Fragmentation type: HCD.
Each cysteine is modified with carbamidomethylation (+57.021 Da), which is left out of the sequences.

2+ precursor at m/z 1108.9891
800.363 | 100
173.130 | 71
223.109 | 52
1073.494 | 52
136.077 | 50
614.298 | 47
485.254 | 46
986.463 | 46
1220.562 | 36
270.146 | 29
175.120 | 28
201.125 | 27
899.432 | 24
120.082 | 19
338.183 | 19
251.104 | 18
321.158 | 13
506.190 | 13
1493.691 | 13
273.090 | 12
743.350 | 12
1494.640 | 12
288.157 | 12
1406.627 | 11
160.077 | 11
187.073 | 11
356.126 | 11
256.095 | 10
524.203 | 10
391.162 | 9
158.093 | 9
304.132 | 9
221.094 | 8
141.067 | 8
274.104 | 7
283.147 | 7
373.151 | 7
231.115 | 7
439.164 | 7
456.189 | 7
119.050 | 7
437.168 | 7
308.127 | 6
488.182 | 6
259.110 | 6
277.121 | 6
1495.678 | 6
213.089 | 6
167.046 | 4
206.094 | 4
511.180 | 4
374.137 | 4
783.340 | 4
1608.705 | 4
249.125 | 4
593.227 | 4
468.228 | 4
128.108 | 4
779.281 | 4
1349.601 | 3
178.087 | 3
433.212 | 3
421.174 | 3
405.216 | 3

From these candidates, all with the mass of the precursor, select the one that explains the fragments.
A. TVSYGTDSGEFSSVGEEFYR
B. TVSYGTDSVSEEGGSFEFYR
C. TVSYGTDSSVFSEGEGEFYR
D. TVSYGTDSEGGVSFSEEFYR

Option A. The b and y ions that match come to 14 for A, 8 for B, 9 for C and 10 for D.

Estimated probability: 0.99
Labelled peaks: y6 = 800.363; a2 = 173.130; internal SY-CO = 223.109; y9 = 1073.494; Y immonium = 136.077; y4 = 614.298; y3 = 485.254; y8 = 986.463; y10 = 1220.562; b3-H2O = 270.146; y1 = 175.120; b2 = 201.125; y7 = 899.432; F immonium = 120.082; y2 = 338.183; internal SY = 251.104; y2-NH3 = 321.158; b3 = 288.157; y12 = 1406.627; internal GE = 187.073; internal GTD-H2O = 256.095; y1-NH3 = 158.093; internal YG = 221.094; internal GTD = 274.104; internal YGTD = 437.168; internal SYG = 308.127; internal EF-H2O = 259.110; internal EF = 277.121; y6-NH3 = 783.340; y14 = 1608.705; internal EF-CO = 249.125; y3-NH3 = 468.228; y11 = 1349.601; b4-H2O = 433.212; internal SGEF = 421.174